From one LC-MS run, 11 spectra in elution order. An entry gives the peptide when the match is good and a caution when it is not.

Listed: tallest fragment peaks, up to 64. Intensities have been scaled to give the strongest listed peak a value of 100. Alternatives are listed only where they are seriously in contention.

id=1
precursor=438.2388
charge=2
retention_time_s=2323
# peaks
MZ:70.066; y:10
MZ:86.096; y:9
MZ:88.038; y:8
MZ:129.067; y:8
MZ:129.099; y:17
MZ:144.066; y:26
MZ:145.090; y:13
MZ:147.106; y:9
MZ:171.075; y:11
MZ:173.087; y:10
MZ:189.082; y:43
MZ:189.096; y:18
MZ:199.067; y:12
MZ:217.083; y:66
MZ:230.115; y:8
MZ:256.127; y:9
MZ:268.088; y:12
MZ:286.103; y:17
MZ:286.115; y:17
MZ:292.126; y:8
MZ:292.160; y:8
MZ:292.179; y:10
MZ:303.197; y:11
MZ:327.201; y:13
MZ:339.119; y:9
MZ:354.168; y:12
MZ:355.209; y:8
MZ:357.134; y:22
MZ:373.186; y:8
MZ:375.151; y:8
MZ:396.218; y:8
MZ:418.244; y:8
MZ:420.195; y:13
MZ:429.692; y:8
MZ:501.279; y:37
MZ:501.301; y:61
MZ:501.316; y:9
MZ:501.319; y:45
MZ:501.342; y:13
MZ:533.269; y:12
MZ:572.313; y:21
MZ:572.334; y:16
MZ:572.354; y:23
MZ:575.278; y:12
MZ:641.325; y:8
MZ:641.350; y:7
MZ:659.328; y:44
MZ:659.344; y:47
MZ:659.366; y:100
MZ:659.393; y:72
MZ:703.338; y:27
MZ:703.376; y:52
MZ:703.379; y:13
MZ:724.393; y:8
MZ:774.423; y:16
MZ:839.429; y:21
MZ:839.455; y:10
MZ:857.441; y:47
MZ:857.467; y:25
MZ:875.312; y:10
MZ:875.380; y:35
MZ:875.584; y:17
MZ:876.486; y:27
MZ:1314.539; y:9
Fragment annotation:
* 703.376 = y6
* 774.423 = y7
* 533.269 = y4
* 86.096 = imm L/I
* 230.115 = b3
* 418.244 = y3
* 88.038 = imm D
Candidate peptides: {"TAGIDRDK": "probable, 90%"}
Error: +13.9 ppm
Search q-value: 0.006
From protein: Aldo/keto reductase (Lreu_1933, A5VMU1)
Neutral mass: 874.463 Da

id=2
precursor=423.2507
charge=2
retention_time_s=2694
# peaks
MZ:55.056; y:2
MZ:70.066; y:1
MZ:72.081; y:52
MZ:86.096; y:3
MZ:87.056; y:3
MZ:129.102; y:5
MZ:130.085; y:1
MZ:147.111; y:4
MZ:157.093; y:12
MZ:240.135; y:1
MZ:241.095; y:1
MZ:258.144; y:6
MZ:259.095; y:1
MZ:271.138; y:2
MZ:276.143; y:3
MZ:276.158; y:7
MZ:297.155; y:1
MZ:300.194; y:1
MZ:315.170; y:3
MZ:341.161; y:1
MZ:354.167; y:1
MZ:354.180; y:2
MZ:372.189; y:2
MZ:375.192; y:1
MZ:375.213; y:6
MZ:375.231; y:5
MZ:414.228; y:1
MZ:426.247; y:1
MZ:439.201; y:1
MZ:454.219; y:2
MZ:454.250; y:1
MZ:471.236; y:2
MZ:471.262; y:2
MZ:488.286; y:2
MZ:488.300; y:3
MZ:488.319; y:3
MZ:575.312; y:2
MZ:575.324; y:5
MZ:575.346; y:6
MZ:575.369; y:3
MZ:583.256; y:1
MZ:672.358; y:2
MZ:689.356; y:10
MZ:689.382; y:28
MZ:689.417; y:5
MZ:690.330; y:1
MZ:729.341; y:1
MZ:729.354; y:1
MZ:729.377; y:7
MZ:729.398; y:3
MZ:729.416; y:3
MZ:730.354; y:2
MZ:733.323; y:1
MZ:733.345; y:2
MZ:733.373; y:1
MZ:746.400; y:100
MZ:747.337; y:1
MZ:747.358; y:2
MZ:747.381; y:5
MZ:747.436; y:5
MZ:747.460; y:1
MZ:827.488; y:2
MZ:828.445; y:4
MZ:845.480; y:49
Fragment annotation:
* 746.400 = y7
* 72.081 = imm V
* 845.480 = precursor
* 689.382 = y6
* 157.093 = b2
* 258.144 = b3
* 129.102 = a2
* 147.111 = y1
* 729.398 = y7-NH3
* 315.170 = b4
* 86.096 = imm L/I
* 672.358 = y6-NH3
* 414.228 = precursor-H2O(2+)
* 130.085 = y1-NH3
* 240.135 = b3-H2O
* 297.155 = b4-H2O
Candidate peptides: {"VGTGDRLK": "favoured, 75%", "anything else": "outside chance, 25%"}
Neutral mass: 844.487 Da

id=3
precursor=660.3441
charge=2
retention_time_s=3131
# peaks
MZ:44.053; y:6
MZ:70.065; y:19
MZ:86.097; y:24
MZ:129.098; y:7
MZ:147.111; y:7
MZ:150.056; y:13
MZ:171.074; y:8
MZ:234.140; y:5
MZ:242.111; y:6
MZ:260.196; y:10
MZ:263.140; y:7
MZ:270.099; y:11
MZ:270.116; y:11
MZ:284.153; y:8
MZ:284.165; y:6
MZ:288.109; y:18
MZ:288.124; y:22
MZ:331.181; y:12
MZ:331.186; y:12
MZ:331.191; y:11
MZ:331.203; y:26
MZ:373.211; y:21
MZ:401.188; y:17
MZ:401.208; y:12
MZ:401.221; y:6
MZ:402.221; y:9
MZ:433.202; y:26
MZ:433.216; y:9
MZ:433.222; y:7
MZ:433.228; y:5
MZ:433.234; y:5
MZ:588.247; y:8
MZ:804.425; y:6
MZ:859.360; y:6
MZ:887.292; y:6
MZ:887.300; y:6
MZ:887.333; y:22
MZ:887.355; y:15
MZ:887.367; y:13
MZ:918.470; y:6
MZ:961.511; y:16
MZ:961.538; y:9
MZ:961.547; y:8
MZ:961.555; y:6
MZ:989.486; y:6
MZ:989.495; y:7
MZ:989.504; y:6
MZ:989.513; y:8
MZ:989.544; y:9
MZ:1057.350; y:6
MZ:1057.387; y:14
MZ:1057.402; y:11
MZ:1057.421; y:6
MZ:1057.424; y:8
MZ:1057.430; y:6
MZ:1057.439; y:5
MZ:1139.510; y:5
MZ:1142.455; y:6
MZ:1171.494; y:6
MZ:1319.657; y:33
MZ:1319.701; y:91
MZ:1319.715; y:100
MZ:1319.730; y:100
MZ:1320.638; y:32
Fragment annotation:
* 1319.701 = precursor
* 331.203 = y3
* 70.065 = imm P
* 401.188 = b3-NH3
* 961.511 = a9
* 402.221 = y4
* 989.513 = b9
* 129.098 = y1-H2O
* 147.111 = y1
* 918.470 = b8
* 804.425 = b7
* 234.140 = y2
Candidate peptides: {"RFNSVTVNAPSK": "probable, 90%"}
Error: -19.5 ppm
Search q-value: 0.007
From protein: ATPase AAA-2 domain protein (Lreu_0045, A5VHJ7)
Neutral mass: 1318.674 Da

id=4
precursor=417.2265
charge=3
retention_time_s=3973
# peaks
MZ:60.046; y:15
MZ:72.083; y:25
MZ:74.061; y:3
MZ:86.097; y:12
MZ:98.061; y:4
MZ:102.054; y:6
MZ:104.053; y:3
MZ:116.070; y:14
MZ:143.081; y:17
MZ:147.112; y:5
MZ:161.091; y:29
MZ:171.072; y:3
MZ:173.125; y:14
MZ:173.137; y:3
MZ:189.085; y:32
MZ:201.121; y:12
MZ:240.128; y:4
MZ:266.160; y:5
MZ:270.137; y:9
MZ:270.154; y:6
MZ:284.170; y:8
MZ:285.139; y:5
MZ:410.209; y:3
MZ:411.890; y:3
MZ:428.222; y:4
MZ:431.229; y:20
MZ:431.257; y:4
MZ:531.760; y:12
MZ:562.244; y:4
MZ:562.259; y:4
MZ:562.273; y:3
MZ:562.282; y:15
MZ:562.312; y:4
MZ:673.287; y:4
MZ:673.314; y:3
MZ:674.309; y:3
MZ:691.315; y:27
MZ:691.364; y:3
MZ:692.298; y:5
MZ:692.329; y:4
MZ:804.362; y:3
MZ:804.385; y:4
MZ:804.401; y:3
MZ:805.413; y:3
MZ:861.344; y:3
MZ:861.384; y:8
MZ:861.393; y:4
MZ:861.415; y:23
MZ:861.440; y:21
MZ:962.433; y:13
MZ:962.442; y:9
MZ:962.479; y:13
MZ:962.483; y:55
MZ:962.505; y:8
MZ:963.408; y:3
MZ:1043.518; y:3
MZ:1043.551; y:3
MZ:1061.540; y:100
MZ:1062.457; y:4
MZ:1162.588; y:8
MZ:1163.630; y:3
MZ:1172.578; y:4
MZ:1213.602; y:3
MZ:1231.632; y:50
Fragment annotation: no ion series assigned
Candidate peptides: unidentified
Neutral mass: 1248.658 Da

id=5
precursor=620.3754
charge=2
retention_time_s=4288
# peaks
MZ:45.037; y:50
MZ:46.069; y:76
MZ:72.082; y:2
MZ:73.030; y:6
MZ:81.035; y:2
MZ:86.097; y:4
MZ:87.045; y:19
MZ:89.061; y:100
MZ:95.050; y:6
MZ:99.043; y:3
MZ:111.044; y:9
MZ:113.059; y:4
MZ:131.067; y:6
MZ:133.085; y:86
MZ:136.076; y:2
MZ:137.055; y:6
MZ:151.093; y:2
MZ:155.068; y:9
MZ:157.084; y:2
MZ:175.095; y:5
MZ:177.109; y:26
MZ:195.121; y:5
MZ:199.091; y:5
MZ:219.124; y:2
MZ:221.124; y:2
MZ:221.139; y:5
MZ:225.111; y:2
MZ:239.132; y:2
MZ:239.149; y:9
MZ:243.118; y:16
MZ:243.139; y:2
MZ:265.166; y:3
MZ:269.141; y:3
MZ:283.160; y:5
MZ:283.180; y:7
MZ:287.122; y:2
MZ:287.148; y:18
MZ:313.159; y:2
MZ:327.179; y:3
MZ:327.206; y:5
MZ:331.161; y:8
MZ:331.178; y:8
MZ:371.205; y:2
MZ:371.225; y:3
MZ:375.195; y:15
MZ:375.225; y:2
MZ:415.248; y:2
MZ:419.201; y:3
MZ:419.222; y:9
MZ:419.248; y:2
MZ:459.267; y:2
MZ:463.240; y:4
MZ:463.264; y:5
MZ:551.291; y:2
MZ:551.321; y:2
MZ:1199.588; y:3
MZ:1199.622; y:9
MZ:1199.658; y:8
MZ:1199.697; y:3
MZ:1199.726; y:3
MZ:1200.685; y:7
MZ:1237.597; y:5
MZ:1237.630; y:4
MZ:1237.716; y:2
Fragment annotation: no ion series assigned
Candidate peptides: no confident match
Neutral mass: 1238.736 Da

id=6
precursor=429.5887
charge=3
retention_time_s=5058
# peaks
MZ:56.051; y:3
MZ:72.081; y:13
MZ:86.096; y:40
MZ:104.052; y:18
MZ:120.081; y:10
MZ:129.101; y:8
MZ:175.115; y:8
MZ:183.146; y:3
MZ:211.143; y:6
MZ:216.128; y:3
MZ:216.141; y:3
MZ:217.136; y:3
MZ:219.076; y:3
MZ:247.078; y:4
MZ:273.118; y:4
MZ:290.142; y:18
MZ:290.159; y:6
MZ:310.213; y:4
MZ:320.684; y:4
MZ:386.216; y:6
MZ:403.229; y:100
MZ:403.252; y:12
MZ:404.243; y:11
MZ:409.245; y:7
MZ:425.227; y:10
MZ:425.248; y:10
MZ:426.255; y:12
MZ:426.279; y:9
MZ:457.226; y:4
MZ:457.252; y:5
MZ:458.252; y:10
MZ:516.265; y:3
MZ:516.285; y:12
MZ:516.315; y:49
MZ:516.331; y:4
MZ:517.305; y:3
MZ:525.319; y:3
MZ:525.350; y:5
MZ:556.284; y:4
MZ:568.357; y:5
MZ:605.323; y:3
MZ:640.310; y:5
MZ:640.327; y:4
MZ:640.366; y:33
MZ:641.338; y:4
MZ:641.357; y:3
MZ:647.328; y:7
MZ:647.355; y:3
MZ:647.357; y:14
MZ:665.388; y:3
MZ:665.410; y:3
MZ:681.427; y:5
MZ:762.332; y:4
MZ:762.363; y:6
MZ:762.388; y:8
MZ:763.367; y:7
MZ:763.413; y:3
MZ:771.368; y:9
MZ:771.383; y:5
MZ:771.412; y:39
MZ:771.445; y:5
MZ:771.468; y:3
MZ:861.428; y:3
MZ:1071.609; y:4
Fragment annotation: no ion series assigned
Candidate peptides: unidentified
Neutral mass: 1285.744 Da

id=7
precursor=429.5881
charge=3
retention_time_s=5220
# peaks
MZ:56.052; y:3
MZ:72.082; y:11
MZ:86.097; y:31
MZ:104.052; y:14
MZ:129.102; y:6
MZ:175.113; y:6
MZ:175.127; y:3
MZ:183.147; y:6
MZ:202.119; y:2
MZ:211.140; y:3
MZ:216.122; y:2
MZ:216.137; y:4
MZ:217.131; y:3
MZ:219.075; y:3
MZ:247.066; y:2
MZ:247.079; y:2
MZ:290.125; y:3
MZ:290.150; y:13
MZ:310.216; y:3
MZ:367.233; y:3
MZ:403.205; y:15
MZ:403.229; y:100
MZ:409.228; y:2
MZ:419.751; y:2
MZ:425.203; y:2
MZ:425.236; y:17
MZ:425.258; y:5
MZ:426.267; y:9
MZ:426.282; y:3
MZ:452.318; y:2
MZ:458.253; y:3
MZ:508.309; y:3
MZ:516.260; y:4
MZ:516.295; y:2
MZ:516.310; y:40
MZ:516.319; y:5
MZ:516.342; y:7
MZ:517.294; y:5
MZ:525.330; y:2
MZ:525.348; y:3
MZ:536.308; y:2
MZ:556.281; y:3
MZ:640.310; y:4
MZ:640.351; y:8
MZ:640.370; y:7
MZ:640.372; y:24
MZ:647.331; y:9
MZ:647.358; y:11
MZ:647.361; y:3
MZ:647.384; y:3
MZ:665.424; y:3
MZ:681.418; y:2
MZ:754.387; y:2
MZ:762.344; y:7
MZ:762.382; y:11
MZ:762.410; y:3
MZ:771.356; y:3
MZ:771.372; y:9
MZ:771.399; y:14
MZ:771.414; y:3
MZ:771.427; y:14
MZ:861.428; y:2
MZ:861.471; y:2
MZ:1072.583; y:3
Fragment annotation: no ion series assigned
Candidate peptides: unassigned
Neutral mass: 1285.742 Da

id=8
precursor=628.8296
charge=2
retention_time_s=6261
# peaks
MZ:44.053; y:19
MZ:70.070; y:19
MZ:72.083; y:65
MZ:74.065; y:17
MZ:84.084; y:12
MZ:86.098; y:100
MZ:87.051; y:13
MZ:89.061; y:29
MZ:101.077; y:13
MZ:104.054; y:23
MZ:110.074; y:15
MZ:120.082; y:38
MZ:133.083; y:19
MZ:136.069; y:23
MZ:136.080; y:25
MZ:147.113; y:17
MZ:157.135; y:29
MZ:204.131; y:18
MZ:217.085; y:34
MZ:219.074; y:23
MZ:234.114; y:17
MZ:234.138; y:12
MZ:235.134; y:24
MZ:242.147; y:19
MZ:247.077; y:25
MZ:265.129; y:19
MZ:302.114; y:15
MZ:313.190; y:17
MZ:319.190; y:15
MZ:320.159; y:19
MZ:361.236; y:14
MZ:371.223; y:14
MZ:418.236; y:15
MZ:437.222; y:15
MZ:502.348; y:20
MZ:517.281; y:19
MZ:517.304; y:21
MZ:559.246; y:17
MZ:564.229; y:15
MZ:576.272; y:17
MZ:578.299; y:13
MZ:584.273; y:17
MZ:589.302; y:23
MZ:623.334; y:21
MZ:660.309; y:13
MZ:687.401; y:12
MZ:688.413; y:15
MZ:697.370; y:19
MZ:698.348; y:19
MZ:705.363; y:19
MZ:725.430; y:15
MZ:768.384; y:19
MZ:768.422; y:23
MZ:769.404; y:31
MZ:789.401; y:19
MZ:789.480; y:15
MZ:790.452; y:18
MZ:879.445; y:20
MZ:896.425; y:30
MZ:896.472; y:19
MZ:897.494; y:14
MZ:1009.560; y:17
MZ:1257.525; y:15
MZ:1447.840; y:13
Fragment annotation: no ion series assigned
Candidate peptides: no reliable match
Neutral mass: 1255.645 Da

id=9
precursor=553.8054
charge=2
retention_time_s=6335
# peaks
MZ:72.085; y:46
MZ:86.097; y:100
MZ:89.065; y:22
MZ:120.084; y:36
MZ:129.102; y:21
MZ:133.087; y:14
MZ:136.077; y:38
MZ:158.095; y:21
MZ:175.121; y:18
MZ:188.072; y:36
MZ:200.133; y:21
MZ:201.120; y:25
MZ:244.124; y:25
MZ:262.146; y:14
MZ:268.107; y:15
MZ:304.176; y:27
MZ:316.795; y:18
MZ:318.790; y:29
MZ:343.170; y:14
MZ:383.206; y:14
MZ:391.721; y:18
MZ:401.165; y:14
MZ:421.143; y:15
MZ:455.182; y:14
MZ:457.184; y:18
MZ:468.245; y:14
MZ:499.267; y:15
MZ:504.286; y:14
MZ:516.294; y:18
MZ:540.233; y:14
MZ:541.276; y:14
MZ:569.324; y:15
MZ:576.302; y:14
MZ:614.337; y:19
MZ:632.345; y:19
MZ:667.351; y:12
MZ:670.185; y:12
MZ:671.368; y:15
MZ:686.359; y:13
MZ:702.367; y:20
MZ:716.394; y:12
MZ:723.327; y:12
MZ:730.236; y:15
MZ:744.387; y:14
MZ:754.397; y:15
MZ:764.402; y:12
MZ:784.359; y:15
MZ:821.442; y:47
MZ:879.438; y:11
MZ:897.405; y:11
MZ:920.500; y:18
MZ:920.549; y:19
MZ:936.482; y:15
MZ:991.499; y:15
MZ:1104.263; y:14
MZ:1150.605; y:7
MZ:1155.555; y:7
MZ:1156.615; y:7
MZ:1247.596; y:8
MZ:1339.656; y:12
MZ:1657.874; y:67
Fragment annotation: no ion series assigned
Candidate peptides: no peptide assigned
Neutral mass: 1105.596 Da

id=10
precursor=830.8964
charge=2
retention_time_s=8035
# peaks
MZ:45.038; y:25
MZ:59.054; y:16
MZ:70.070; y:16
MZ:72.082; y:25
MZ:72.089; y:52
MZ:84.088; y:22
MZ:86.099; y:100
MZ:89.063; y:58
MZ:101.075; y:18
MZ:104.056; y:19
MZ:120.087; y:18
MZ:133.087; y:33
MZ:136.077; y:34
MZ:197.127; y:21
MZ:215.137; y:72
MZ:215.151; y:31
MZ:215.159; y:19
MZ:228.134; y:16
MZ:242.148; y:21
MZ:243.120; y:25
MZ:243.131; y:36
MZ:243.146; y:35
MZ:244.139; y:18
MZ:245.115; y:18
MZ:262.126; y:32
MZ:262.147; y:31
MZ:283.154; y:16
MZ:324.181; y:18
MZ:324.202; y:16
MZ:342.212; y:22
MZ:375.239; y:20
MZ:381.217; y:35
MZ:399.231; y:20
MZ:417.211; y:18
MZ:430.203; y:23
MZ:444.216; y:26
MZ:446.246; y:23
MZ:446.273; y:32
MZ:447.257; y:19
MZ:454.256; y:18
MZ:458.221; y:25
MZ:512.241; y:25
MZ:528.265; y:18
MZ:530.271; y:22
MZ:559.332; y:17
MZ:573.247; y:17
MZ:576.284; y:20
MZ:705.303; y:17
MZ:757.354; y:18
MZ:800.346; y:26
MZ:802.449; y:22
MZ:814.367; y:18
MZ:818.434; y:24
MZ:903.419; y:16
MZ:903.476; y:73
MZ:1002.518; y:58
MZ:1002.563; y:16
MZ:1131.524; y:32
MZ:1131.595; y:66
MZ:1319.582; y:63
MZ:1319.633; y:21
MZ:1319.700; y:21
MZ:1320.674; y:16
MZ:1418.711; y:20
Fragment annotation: no ion series assigned
Candidate peptides: none found
Neutral mass: 1659.778 Da

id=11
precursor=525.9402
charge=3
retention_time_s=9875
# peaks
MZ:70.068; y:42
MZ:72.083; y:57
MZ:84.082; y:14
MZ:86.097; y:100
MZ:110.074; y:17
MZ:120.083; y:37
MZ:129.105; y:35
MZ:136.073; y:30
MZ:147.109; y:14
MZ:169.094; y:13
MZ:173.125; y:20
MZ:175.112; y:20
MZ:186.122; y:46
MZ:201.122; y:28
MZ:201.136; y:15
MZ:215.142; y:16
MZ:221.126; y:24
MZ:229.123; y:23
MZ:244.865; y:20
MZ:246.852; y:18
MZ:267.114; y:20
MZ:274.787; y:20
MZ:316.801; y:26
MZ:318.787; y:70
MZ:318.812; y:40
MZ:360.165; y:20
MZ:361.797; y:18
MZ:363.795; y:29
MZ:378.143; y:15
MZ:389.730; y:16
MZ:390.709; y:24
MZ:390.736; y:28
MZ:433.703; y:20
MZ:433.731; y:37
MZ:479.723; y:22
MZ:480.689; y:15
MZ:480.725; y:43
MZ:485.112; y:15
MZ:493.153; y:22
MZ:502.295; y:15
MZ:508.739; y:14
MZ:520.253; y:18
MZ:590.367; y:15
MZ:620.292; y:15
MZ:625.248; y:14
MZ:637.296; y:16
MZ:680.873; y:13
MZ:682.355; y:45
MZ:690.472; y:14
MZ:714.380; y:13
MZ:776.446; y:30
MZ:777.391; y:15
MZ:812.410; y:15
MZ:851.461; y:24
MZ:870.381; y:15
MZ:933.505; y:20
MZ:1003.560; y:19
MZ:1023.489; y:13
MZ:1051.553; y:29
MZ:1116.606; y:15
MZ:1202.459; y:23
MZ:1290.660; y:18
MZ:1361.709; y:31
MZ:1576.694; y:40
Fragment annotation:
* 86.097 = imm L/I
* 72.083 = imm V
* 186.122 = a2
* 776.446 = y7
* 175.112 = y1
* 360.165 = internal-MDL
* 1003.560 = y10
* 520.253 = precursor-NH3(3+)
* 1116.606 = y11
* 502.295 = y10(2+)
* 590.367 = y5
* 84.082 = imm K-NH3
Candidate peptides: {"NVMDLAGVADVTSKR": "favoured, 70%", "anything else": "outside chance, 30%"}
Neutral mass: 1574.799 Da

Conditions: Cleaved with trypsin. Instrument = TripleTOF 5600.